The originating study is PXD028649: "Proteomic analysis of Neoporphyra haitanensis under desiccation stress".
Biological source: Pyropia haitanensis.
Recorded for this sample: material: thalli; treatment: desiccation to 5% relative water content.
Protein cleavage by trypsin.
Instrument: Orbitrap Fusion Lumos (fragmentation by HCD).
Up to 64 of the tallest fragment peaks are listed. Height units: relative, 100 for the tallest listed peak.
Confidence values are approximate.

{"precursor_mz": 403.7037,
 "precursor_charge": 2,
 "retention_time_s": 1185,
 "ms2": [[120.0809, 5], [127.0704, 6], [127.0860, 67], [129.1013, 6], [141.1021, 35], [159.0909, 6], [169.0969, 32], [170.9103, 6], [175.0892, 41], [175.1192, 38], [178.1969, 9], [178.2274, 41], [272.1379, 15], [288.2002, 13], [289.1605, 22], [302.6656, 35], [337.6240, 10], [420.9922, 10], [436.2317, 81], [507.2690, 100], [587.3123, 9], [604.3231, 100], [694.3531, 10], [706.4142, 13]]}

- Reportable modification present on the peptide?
  No, there is none to report.

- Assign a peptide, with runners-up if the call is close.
  AMPAFGGR
Assignment confidence: very high, 99%

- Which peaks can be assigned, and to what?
  120.0809 (imm(F)) | 141.1021 (int(PA-CO)) | 169.0969 (int(PA)) | 175.0892 (a2) | 175.1192 (y1) | 289.1605 (y3) | 302.6656 (y6²⁺) | 436.2317 (y4) | 507.2690 (y5) | 604.3231 (y6)

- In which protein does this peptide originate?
  Cytochrome c6 (petJ, Q8WKJ8, Pyropia yezoensis), residues 82 to 89; number of other genes with the same peptide: 1.

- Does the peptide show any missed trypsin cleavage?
  Zero missed sites.